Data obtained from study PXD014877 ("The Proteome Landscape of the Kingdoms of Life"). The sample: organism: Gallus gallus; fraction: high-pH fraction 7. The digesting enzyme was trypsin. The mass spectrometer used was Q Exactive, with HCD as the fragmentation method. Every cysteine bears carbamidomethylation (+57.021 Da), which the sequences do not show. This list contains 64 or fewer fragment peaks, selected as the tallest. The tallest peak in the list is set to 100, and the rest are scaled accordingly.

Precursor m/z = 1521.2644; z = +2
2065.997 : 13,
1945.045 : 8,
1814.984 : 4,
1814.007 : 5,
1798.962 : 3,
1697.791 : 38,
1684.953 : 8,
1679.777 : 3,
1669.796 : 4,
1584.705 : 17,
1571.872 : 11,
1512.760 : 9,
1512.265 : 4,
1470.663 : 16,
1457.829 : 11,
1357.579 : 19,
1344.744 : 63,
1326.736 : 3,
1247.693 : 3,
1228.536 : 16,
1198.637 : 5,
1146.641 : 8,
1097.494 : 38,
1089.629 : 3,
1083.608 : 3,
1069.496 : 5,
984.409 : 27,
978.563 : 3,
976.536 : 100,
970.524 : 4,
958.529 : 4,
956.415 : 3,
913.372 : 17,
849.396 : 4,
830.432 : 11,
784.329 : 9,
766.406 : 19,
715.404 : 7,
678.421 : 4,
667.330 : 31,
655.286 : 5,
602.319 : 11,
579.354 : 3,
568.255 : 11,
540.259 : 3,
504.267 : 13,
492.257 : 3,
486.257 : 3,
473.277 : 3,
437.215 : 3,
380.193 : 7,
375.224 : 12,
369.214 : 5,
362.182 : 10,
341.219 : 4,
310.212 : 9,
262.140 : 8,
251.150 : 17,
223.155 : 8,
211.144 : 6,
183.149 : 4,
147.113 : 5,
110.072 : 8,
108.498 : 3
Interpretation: HLEGMSEEAIMELNLPTGIPIVYELDK
Confidence in the match: near certain
Mods: none
Formula: C135H217N31O44S2
Mass error: +0.2 ppm
Bonds covered: 24 of 26
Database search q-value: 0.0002
Protein match: Phosphoglycerate mutase 1 (PGAM1, Q5ZLN1)
Protein positions: 196-222
Protein's organism: Gallus gallus
Measured neutral mass: 3040.514 Da
Order taken from the database: H1-L2, P20-I21
Annotation: {"976.536": "y(8)", "1344.744": "y(12)", "1097.494": "b(10)", "1697.791": "b(15)", "667.330": "y(5)", "984.409": "b(9)", "1357.579": "b(12)", "766.406": "y(6)", "251.150": "b(2)", "913.372": "b(8)", "1584.705": "b(14)", "1470.663": "b(13)", "1228.536": "b(11)", "504.267": "y(4)", "2065.997": "b(19)", "375.224": "y(3)", "602.319": "int. PIVYE", "1571.872": "y(14)", "1457.829": "y(13)", "568.255": "b(5)", "362.182": "b(3)-H2O", "784.329": "b(7)", "1512.760": "precursor-NH3++", "310.212": "int. PIV", "223.155": "a(2)", "1945.045": "y(17)", "1146.641": "y(10)", "1684.953": "y(15)", "110.072": "immonium H", "262.140": "y(2)", "715.404": "int. PIVYEL", "380.193": "b(3)", "211.144": "int. LP", "655.286": "b(6)", "369.214": "int. LPTG", "1814.007": "y(16)", "147.113": "y(1)", "1069.496": "a(10)", "1669.796": "a(15)", "1512.265": "precursor-H2O++", "341.219": "int. LNL", "849.396": "b(15)++", "958.529": "y(8)-H2O", "183.149": "int. LP-CO", "437.215": "b(4)", "1089.629": "y(9)", "473.277": "int. PIVY", "956.415": "a(9)", "1326.736": "y(12)-H2O", "1679.777": "b(15)-H2O", "486.257": "y(4)-H2O", "1247.693": "y(11)", "540.259": "a(5)", "579.354": "int. PTGIPI"}